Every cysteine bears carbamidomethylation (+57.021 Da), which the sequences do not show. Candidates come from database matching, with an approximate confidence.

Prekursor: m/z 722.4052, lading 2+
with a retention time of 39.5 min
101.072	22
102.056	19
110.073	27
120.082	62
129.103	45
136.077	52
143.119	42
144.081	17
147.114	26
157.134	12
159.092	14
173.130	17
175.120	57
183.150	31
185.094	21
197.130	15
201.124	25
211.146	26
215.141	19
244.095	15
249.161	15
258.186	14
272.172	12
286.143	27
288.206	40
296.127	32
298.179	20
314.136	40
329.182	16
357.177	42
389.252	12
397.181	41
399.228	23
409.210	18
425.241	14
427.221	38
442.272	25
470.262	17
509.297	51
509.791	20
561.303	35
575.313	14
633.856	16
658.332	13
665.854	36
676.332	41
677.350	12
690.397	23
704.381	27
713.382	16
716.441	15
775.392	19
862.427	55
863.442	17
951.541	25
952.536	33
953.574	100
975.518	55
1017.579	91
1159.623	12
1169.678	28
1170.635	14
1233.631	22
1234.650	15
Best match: LPSEPGM[Oxidation]TLLTIR
Conf.: 99%
Modified residues: oxidation on M7
Mass error: +10.8 ppm
Intensity explained: 31%
Bonds covered: 7 of 12
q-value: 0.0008
Protein's organism: Homo sapiens
Observed mass: 1442.796 Da
Order taken from the database: P5-L10
Matched peaks:
y9+: 1017.579
y1+: 175.120
y9++: 509.297
int. PSE: 314.136
y2+: 288.206
b4+: 427.221
y12++: 665.854
int. PSE-H2O: 296.127
a2+: 183.150
b2+: 211.146
a4+: 399.228
b3+: 298.179
imm. E: 102.056
b4-H2O+: 409.210
y12-CH4SO++: 633.856
prec-H2O++: 713.382
y3+: 389.252

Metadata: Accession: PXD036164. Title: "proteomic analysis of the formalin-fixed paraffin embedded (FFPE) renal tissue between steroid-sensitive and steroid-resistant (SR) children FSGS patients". Source organism: Homo sapiens. Recorded for this sample: material: kidney biopsy, formalin-fixed paraffin-embedded; clinical group: focal segmental glomerulosclerosis (children). The sample was digested using trypsin. The peptide ions were fragmented by HCD; the mass spectrometer was Q Exactive HF.